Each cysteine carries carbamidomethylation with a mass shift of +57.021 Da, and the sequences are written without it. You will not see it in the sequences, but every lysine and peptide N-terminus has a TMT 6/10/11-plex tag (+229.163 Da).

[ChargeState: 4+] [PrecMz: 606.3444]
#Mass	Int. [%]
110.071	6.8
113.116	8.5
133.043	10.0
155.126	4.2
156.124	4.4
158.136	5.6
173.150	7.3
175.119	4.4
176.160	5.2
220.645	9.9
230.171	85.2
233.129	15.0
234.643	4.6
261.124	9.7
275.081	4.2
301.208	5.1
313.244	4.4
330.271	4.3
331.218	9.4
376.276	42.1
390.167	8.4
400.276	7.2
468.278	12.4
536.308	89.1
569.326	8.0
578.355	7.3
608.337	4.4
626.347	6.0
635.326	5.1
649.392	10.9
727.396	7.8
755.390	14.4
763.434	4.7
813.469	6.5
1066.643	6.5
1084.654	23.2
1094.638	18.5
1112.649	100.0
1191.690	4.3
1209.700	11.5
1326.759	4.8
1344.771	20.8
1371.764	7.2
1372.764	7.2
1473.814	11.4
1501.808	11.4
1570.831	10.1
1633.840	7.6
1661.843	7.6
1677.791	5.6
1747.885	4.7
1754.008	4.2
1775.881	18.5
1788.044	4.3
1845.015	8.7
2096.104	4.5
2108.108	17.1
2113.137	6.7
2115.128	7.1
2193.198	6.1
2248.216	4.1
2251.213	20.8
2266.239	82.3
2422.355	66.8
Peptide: FEEHKNEKDMAK (fairly confident)
Mass error: -0.5 ppm
Observed mass: 2421.348 Da
Order not shown by the fragments: F1-E3, H4-D9, M10-A11
Fragment assignments:
- 110.071: immonium H
- 230.171: whole tag
- 376.276: y1
- 578.355: y3
- 635.326: b3
- 1788.044: y9
- 1845.015: b9
- 2422.355: precursor

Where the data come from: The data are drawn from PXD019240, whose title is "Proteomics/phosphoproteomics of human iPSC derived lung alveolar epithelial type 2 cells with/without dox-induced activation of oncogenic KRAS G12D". The sample analysed here came from Homo sapiens. Recorded for this sample: strain: iPSC line with NKX2-1 GFP and SFTPC tdTomato reporters; material: iPSC-derived alveolar epithelial type 2 cells; genotype: doxycycline-inducible KRAS G12D in AAVS1; extract: whole proteome; tmt mix: doxycycline vs vehicle. The proteins underwent trypsin digestion. Run on Q Exactive HF-X. Fragment peaks have been charge-reduced to 1+ wherever their charge could be determined.